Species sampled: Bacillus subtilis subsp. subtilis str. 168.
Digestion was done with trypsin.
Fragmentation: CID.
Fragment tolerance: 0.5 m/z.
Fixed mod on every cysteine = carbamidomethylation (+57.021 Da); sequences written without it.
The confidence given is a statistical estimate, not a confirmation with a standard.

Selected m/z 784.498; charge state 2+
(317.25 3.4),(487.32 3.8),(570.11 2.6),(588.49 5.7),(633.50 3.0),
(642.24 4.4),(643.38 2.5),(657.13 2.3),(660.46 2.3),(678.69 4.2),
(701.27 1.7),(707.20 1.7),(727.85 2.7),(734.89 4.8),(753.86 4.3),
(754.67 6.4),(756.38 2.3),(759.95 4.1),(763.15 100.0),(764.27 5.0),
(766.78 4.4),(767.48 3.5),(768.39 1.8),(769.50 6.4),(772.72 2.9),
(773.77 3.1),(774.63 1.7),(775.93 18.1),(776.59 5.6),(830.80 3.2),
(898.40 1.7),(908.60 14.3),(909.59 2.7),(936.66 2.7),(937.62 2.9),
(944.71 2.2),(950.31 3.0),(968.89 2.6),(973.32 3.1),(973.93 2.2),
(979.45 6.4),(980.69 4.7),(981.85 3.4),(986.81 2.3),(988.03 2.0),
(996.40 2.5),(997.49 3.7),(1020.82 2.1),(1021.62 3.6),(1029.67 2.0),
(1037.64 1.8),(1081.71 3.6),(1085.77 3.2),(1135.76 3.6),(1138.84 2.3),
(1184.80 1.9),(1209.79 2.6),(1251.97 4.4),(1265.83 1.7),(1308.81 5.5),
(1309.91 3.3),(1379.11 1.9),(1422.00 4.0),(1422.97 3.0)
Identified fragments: y3 (317.25); y5 (487.32); y6 (588.49); b9 (1081.71); y10 (1085.77); b10 (1138.84); b11 (1251.97); b12 (1308.81); b12 iso1 (1309.91); b13 (1422.00); b13 iso1 (1422.97)
Interpretation: VIK(carb)VVREITGLGLK (tentative); or (carb)-VIKVVREITGLGLK (speculative)
Same sequence; the site is what is uncertain.
Measured neutral mass: 1566.981 Da